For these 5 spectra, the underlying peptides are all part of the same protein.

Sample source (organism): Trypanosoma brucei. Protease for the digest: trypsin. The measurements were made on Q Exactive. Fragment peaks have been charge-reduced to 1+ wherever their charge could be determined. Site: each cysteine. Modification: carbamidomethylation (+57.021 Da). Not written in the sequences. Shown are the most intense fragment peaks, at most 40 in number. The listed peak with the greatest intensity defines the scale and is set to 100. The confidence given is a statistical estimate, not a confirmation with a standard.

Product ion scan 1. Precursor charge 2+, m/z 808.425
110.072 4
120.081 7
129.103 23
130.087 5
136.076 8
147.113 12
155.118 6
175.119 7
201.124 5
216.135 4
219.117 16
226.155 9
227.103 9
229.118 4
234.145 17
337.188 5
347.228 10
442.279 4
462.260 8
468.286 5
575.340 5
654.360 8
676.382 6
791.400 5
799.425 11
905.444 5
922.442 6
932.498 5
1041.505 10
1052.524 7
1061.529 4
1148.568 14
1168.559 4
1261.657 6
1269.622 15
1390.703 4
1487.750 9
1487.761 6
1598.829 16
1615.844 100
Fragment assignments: {"y1 +K": 147.113, "y2 +S": 234.145, "y3 +L": 347.228, "y4 +D": 462.260, "y5 +I": 575.340, "y8 +VEE": 932.498, "y9 +E": 1061.529, "y10 +S": 1148.568, "y11 +L": 1261.657, "y12 +E": 1390.703, "y13 +P": 1487.750, "b2 +KP": 226.155, "b4 +EL": 468.286, "b9": 1041.505, "b11 +ID": 1269.622, "y1-H2O": 129.103, "y1-NH3": 130.087, "y2-H2O": 216.135, "b3-H2O": 337.188, "precursor-H2O²⁺": 799.425, "precursor": 1615.844}
ID: KPELSEVEEIDLSK (prob. 0.99)

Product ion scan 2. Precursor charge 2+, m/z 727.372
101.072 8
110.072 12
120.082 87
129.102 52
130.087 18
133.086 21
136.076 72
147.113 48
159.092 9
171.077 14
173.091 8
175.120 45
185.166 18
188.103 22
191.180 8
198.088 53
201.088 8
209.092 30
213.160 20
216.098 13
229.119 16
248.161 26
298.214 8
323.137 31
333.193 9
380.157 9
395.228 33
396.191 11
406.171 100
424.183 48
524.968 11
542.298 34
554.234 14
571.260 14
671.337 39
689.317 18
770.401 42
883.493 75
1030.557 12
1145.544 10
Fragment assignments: {"y1 +K": 147.113, "y2 +T": 248.161, "y3 +F": 395.228, "y4 +F": 542.298, "y5 +E": 671.337, "y6 +V": 770.401, "y7 +L": 883.493, "y8 +F": 1030.557, "b2 +[-17.0265]-QP": 209.092, "b3 +N": 323.137, "b4 +T": 424.183, "b5 +F": 571.260, "y1-H2O": 129.102, "y1-NH3": 130.087, "b4-H2O": 406.171, "b5-NH3": 554.234, "int LV-CO": 185.166, "int NT-CO": 188.103, "int NT-H2O": 198.088, "int LV": 213.160, "int NT": 216.098, "int VE": 229.119, "int FFT": 396.191, "Imm-Q": 101.072, "Imm-F": 120.082}
ID: [-17.0265]-QPNTFLVEFFTK (prob. 0.99)

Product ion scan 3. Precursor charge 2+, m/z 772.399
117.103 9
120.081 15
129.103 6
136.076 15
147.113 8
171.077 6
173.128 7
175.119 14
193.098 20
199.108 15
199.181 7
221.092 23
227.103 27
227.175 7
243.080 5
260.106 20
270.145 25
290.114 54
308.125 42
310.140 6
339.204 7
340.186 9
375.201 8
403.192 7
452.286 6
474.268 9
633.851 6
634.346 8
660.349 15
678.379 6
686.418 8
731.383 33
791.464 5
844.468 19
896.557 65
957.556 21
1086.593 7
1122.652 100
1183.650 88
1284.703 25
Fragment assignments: {"y1 +R": 175.119, "y4 +ALD": 474.268, "y5 +W": 660.349, "y6 +A": 731.383, "y7 +I": 844.468, "y8 +L": 957.556, "y9 +E": 1086.593, "y10 +P": 1183.650, "y11 +T": 1284.703, "b2 +VC": 260.106, "y11-H2O²⁺": 633.851, "y11-NH3²⁺": 634.346, "int PEL": 340.186}
ID: VCTPELIAWALDR (prob. 0.99)

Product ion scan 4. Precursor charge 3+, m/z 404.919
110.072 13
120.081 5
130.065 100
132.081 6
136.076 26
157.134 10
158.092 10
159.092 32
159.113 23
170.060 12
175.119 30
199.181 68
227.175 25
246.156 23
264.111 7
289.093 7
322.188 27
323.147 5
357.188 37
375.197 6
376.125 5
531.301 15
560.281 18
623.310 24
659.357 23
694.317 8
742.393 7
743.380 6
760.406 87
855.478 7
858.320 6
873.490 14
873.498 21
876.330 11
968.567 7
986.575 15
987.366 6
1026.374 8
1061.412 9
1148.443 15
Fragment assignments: {"y1 +R": 175.119, "y4 +NNK": 531.301, "y5 +Q": 659.357, "y6 +T": 760.406, "y7 +L": 873.490, "y8 +L": 986.575, "b2 +LL": 227.175, "y1-NH3": 158.092, "y6-H2O": 742.393, "y6-NH3": 743.380, "y7-H2O": 855.478, "y8-H2O": 968.567, "a2": 199.181, "int NNK": 357.188}
ID: LLLLTQNNKR (prob. 0.99)

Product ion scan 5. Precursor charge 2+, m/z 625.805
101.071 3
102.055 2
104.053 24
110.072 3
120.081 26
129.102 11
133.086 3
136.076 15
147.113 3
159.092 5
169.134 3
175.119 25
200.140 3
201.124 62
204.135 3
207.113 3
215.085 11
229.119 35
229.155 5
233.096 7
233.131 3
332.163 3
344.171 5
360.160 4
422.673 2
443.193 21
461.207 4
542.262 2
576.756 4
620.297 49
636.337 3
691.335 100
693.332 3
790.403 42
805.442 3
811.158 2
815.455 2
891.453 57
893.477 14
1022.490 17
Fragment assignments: {"y1 +R": 175.119, "y5": 620.297, "y6 +A": 691.335, "y7 +V": 790.403, "y8 +T": 891.453, "y9 +M": 1022.490, "b2 +DL": 229.119, "b3 +M": 360.160, "b4 +T": 461.207, "y2-NH3": 344.171, "b4-H2O": 443.193, "b5-H2O": 542.262, "a2": 201.124, "a3": 332.163, "int MT-H2O": 215.085, "int MT": 233.096, "Imm-M": 104.053, "Imm-W": 159.092}
ID: DLMTVAGAMWR (prob. 0.99)

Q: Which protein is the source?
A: Protein kinase A regulatory subunit (Tb11.02.2210, Q385V6).

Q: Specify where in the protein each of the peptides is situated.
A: QPNTFLVEFFTK (22-33), KPELSEVEEIDLSK (34-47), LLLLTQNNKR (125-134), DLMTVAGAMWR (251-261), VCTPELIAWALDR (324-336).

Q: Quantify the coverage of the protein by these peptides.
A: 60 out of 499 residues (12%).